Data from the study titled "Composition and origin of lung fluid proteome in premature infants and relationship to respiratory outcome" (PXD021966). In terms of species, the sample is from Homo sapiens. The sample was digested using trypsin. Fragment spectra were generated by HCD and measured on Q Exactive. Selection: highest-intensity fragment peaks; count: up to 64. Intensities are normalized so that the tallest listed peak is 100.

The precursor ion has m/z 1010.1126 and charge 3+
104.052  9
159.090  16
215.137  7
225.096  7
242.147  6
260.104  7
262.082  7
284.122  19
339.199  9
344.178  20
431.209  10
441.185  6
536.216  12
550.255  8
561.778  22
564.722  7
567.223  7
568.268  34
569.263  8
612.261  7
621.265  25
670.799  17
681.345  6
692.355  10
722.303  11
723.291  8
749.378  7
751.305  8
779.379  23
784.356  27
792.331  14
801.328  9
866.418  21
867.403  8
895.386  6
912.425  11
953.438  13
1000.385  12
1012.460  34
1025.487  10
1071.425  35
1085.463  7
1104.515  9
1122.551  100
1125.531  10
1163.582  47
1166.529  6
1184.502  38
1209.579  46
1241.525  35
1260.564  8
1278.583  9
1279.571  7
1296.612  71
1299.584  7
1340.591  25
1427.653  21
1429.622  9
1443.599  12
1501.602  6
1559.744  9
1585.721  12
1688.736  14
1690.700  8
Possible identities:
#1 GWDAHTTCQALGVCGTMSSPLQCIHSPDL (99%)
Intensity explained: 68% | Backbone bonds with an ion: 16 of 28 | Species: Homo sapiens
Fragment ions: y3 344.178 | y4 431.209 | y5 568.268 | y6 681.345 | y7 784.356 | y10 1122.551 | y10++ 561.778 | y11 1209.579 | y12 1296.612 | y13 1427.653 | y15 1585.721 | y16 1688.736 | b5 567.223 | b9 1000.385 | b10 1071.425 | b10++ 536.216 | b11 1184.502 | b12 1241.525 | b12++ 621.265 | b13 1340.591 | b13++ 670.799 | b14 1443.599 | b14++ 722.303 | y5-H2O 550.255 | y8-NH3 895.386 | b7-H2O 751.305 | b12-H2O++ 612.261 | b16-H2O++ 792.331 | int. HS 225.096 | int. LQ 242.147 | int. GVC 260.104 | int. CGT 262.082 | int. PLQ 339.199 | int. CIHS 441.185 | M immonium 104.052 | W immonium 159.090